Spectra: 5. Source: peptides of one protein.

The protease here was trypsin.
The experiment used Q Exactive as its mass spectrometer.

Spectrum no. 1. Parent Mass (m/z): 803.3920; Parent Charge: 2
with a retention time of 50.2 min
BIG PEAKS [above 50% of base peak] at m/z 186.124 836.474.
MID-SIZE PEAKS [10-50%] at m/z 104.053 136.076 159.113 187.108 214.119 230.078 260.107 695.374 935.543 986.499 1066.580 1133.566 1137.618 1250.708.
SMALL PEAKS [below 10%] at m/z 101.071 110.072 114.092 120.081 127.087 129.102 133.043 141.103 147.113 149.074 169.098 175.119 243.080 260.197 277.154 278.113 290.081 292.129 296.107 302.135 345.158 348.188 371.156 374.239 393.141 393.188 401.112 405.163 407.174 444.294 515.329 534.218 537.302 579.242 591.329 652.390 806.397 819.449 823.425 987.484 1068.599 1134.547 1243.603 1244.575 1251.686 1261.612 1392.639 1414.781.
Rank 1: NVMQFYQGTYNLK (near certain)
Fragment matches:
| m/z | ion |
|---|---|
| 186.124 | a2 |
| 214.119 | b2 |
| 136.076 | immonium Y |
| 104.053 | immonium M |
| 695.374 | y6 |
| 1133.566 | y9 |
| 986.499 | y8 |
| 345.158 | b3 |
| 374.239 | y3 |
| 101.071 | immonium Q |
| 806.397 | y7-NH3 |
| 1244.575 | y10-NH3 |
| 1261.612 | y10 |
| 537.302 | y4 |
| 823.425 | y7 |
| 147.113 | y1 |
| 129.102 | y1-H2O |
| 1392.639 | y11 |
| 1243.603 | y10-H2O |
| 407.174 | int MQF |
| 260.197 | y2 |
| 120.081 | immonium F |
| 348.188 | y6²⁺ |

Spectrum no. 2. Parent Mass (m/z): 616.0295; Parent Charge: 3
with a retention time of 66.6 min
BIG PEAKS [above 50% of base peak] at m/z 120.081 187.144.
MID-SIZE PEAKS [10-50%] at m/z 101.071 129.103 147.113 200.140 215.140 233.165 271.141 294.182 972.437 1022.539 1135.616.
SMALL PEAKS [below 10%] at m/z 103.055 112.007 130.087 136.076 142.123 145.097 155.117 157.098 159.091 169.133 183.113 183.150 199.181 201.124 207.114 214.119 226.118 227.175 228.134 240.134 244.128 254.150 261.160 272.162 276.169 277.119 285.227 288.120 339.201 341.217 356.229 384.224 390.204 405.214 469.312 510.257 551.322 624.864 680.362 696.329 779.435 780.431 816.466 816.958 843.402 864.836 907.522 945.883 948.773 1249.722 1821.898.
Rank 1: TLGVNIILDKVEGTVFK (near certain)
Fragment matches:
| m/z | ion |
|---|---|
| 187.144 | a2 |
| 120.081 | immonium F |
| 271.141 | int GVN |
| 129.103 | y1-H2O |
| 294.182 | y2 |
| 200.140 | int NI-CO |
| 1135.616 | y10 |
| 215.140 | b2 |
| 147.113 | y1 |
| 1022.539 | y9 |
| 157.098 | int GV |
| 130.087 | y1-NH3 |
| 384.224 | int LGVN |
| 228.134 | int NI |
| 680.362 | y6 |
| 214.119 | int VN |
| 816.466 | y15²⁺ |
| 341.217 | int NII |
| 551.322 | y5 |
| 907.522 | y8 |
| 199.181 | int II-CO |
| 272.162 | b3 |
| 276.169 | y2-H2O |
| 624.864 | y11²⁺ |
| 244.128 | int DK |
| 779.435 | y7 |
| 288.120 | int EGT |
| 405.214 | int GTVF |
| 183.113 | int TV-H2O |
| 227.175 | int II |
| 254.150 | b3-H2O |
| 201.124 | int TV |

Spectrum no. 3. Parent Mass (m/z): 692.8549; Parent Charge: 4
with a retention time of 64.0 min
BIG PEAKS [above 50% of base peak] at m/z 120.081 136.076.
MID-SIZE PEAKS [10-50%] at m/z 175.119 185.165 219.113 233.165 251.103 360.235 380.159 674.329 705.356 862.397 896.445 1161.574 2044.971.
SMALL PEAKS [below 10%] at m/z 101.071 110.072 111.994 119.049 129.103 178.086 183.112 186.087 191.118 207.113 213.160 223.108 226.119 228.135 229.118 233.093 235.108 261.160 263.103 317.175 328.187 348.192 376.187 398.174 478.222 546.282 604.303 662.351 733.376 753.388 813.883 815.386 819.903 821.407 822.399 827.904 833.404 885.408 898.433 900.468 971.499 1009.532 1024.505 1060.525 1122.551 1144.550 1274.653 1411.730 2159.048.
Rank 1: YSFIVLDYINEHLTNIQTEDGKR (near certain)
Fragment matches:
| m/z | ion |
|---|---|
| 120.081 | immonium F |
| 136.076 | immonium Y |
| 360.235 | y3 |
| 1161.574 | y10 |
| 233.165 | int FI-CO |
| 705.356 | y6 |
| 185.165 | int IV-CO |
| 380.159 | b3-H2O |
| 175.119 | y1 |
| 251.103 | b2 |
| 207.113 | int SF-CO |
| 833.404 | y7 |
| 213.160 | int IV |
| 261.160 | int FI |
| 233.093 | b2-H2O |
| 223.108 | a2 |
| 1274.653 | y11 |
| 110.072 | immonium H |
| 2159.048 | y18 |
| 235.108 | int SF |
| 228.135 | int IN |
| 815.386 | y7-H2O |
| 604.303 | y5 |
| 229.118 | int LD |
| 328.187 | int VLD |
| 1060.525 | y9 |
| 1411.730 | y12 |
| 827.904 | y14²⁺ |
| 398.174 | b3 |
| 348.192 | int SFI |
| 753.388 | y19³⁺ |
| 1144.550 | y10-NH3 |
| 101.071 | immonium Q |

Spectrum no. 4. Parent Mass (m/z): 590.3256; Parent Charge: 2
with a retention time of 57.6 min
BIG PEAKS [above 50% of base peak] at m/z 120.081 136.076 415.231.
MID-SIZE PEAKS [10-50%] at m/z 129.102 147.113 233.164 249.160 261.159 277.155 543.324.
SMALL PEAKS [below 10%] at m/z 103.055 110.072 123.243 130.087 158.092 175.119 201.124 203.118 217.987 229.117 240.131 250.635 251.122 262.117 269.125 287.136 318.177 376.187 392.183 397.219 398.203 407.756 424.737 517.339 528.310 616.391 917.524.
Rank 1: YLDLFLPGNK (near certain)
Fragment matches:
| m/z | ion |
|---|---|
| 136.076 | immonium Y |
| 120.081 | immonium F |
| 415.231 | y4 |
| 249.160 | a2 |
| 129.102 | y1-H2O |
| 261.159 | y2 |
| 277.155 | b2 |
| 147.113 | y1 |
| 392.183 | b3 |
| 130.087 | y1-NH3 |
| 376.187 | int DLF |
| 229.117 | int LD |
| 528.310 | y5 |
| 397.219 | y4-H2O |
| 201.124 | int LD-CO |
| 318.177 | y3 |
| 269.125 | int PGN |
| 398.203 | y4-NH3 |

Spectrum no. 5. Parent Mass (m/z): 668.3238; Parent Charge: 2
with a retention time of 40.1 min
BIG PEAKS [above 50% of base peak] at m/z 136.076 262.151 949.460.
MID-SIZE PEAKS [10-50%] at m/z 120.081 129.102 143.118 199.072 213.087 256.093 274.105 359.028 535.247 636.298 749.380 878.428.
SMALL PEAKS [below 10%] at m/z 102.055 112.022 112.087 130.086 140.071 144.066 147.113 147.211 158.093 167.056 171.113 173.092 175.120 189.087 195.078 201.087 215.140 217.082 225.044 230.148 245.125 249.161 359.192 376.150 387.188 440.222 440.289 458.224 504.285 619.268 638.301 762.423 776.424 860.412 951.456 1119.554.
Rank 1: DTGIAEITGTDSR (near certain)
Fragment matches:
| m/z | ion |
|---|---|
| 949.460 | y9 |
| 262.151 | y2 |
| 256.093 | b3-H2O |
| 199.072 | b2-H2O |
| 878.428 | y8 |
| 636.298 | y6 |
| 143.118 | int GI-CO |
| 749.380 | y7 |
| 274.105 | b3 |
| 535.247 | y5 |
| 171.113 | int GI |
| 359.192 | a4 |
| 173.092 | int AE-CO |
| 1119.554 | y11 |
| 189.087 | a2 |
| 175.120 | y1 |
| 860.412 | y8-H2O |
| 387.188 | b4 |
| 217.082 | b2 |
| 201.087 | int AE |
| 112.087 | immonium R-NH3 |
| 102.055 | immonium E |
| 619.268 | y6-NH3 |
| 458.224 | b5 |
| 158.093 | y1-NH3 |
| 215.140 | int IT |
| 245.125 | y2-NH3 |

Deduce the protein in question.
Solute-binding family 5 protein (TPE_0986, S5ZLM5, Treponema pedis).

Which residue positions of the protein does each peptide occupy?
YSFIVLDYINEHLTNIQTEDGKR (58-80), DTGIAEITGTDSR (281-293), TLGVNIILDKVEGTVFK (414-430), YLDLFLPGNK (455-464), NVMQFYQGTYNLK (527-539).

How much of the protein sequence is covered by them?
The sequence coverage is 76 of 545 residues, equal to 14%.